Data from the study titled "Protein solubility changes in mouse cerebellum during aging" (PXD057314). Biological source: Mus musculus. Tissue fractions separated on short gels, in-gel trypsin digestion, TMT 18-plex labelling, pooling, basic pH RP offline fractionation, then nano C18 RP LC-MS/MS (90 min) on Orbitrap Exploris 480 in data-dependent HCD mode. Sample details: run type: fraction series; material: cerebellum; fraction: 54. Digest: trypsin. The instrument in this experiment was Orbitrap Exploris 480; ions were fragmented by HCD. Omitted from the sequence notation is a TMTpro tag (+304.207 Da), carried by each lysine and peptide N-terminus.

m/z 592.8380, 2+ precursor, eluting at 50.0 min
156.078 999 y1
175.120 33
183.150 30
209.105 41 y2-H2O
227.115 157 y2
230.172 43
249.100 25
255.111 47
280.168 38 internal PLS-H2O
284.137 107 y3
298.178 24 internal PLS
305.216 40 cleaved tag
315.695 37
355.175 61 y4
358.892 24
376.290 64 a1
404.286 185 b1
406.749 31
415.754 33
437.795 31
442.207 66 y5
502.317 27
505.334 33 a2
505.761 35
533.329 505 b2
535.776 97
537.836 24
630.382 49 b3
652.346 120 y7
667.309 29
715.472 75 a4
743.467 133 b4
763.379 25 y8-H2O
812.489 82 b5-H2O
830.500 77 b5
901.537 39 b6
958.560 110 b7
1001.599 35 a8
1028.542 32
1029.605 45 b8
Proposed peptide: VEPLSAGAH (99%)
PTMs: only the fixed ones; Molecular formula: C46[13C]7H86N12[15N]2O16; Bond coverage: 8 of 8; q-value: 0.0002; From protein: Leukotriene-B4 omega-hydroxylase 3 (Cyp4f14, Q9EP75); Residues: 516-524; Species: Mus musculus